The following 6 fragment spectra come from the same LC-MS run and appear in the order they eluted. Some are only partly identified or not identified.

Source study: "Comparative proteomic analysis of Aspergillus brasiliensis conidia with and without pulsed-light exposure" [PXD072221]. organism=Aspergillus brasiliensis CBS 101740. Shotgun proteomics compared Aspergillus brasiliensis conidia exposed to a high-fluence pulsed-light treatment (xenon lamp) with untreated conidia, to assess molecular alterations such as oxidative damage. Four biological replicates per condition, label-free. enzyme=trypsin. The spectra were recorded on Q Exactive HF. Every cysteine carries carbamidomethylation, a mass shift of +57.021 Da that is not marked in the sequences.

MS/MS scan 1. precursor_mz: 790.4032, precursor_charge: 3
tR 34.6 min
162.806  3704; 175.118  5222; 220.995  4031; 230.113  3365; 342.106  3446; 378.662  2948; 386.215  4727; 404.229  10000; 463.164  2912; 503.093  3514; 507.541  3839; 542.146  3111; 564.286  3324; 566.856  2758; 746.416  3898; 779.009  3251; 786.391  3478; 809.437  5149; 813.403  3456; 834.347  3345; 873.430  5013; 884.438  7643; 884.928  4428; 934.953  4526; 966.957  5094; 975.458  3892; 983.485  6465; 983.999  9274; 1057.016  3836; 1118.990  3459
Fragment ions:
b4 404.229
y16++ 884.438
y18++ 983.485
b4-H2O 386.215
y17++ 934.953
y19++ 1057.016
y14++ 786.391
Candidate peptides:
  AGKFPTPVSHAEDMANKVNEVK, probability 0.60
  another sequence or form, probability 0.40

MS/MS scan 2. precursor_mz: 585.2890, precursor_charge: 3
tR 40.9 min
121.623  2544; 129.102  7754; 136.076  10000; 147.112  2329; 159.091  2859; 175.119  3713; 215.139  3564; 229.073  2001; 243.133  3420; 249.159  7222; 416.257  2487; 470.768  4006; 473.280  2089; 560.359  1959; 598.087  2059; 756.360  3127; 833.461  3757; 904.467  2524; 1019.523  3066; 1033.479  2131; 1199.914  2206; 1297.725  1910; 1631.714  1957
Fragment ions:
y1-H2O 129.102
a2 215.139
b2 243.133
y14++ 756.360
y9 1019.523
immonium W 159.091
y1 147.112
y5 560.359
Candidate peptides:
  LESGNFSWGSEGISRK, probability 0.90
Mods: none; Elemental formula: C76H116N22O26; Monoisotopic mass: 1752.8431 Da; Precursor error: +1.2 ppm

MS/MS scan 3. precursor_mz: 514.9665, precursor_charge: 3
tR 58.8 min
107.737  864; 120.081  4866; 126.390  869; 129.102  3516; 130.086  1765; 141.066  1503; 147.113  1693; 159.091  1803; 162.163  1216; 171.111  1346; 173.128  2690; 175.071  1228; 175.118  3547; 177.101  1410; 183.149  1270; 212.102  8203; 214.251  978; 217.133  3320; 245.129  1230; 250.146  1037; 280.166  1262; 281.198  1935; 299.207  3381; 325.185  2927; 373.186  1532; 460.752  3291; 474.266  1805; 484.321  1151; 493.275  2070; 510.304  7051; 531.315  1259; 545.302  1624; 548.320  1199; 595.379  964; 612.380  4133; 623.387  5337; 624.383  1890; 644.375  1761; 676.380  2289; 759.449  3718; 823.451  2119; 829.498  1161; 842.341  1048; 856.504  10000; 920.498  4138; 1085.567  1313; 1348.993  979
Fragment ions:
y7-CH4SO 856.504
b5 510.304
b6 623.387
immonium F 120.081
y7 920.498
y5-CH4SO 612.380
y6-CH4SO 759.449
y1 175.118
b3 299.207
y7++ 460.752
internal PNI 325.185
y5 676.380
y6 823.451
b5-NH3 493.275
b3-H2O 281.198
internal PFQ 373.186
y4 548.320
y4-CH4SO 484.321
Candidate peptides:
  KAVPNIPFQM[Oxidation]LLR, probability 0.99
Mods: oxidation on M10; Elemental formula: C71H119N19O17S; Monoisotopic mass: 1541.8752 Da; Precursor error: +1.6 ppm

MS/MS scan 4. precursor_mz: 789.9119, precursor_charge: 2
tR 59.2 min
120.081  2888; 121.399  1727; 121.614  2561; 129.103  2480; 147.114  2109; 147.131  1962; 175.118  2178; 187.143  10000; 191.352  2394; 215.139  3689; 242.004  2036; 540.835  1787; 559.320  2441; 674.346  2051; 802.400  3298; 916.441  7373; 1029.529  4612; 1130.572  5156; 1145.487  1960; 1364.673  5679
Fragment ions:
a2 187.143
y8 916.441
y12 1364.673
y10 1130.572
y9 1029.529
b2 215.139
y7 802.400
immonium F 120.081
y5 559.320
y1 175.118
y6 674.346
Candidate peptides:
  TLSFTLNQDEAIAR, probability 0.99
Mods: none; Elemental formula: C68H111N19O24; Monoisotopic mass: 1577.8049 Da; Precursor error: +2.7 ppm

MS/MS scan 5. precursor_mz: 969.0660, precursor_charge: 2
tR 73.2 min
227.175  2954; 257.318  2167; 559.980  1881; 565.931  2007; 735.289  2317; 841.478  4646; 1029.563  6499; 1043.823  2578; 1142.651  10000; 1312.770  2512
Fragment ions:
y11 1142.651
y10 1029.563
y8 841.478
b2 227.175
y13 1312.770
Candidate peptides:
  LLVGQNGILSTPAASNLIR, probability 0.90
Mods: none; Elemental formula: C85H149N25O26; Monoisotopic mass: 1936.1106 Da; Precursor error: +3.6 ppm

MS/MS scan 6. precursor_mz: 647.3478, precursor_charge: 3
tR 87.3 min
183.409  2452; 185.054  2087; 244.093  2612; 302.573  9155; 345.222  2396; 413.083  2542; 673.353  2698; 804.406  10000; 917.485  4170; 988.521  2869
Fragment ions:
y7 804.406
y8 917.485
y9 988.521
y6 673.353
b2 244.093
y3 345.222
Candidate peptides:
  NEPLSGAVIAAIMQEAGLR, probability 0.90
Mods: none; Elemental formula: C83H142N24O27S; Monoisotopic mass: 1939.0197 Da; Precursor error: +1.0 ppm